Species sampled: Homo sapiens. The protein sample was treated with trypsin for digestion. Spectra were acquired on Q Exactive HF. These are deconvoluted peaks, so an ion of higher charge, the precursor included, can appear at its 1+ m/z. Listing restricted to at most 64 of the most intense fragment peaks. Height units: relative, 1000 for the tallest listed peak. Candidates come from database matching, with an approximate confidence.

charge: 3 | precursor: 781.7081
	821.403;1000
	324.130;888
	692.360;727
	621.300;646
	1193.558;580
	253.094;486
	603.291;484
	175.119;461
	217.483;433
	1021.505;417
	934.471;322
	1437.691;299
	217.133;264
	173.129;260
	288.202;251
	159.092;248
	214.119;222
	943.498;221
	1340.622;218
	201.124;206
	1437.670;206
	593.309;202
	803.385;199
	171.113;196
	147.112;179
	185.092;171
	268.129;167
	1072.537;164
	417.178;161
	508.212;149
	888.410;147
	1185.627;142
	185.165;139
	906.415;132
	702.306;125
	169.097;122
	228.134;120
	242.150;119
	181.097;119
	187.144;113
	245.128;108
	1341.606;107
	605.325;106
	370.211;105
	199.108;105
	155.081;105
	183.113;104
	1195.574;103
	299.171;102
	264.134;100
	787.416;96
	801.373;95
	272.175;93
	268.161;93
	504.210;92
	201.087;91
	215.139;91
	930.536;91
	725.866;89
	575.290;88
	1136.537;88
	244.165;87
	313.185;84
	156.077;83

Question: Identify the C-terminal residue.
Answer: Residue: arginine (R).

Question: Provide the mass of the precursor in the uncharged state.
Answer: Multiplying (m/z − 1.00728) by 3 gives a neutral mass of 2342.102 Da.

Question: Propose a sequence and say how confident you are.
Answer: DHAPSIPTSPFGDSLESSTELR, 0.99

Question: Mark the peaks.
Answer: AP internal = 169.097; PT-CO internal = 171.113; SI-CO internal = 173.129; y1 = 175.119; PT-H2O internal = 181.097; SI-H2O internal = 183.113; PS internal = 185.092; PT internal = 199.108; SI internal = 201.124; PF-CO internal = 217.133; PF internal = 245.128; b2 = 253.094; y2 = 288.202; b3 = 324.130; PFGD internal = 417.178; PFGDS internal = 504.210; b5 = 508.212; b6-H2O = 603.291; y5 = 605.325; b6 = 621.300; y6 = 692.360; y7-H2O = 803.385; y7 = 821.403; b9-H2O = 888.410; b9 = 906.415; y8 = 934.471; y9 = 1021.505; y10 = 1136.537; y11 = 1193.558; y12 = 1340.622; y13 = 1437.691

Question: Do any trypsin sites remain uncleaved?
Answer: Zero.

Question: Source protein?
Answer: Microtubule cross-linking factor 1 (MTCL1, Q9Y4B5), residues 614 to 635.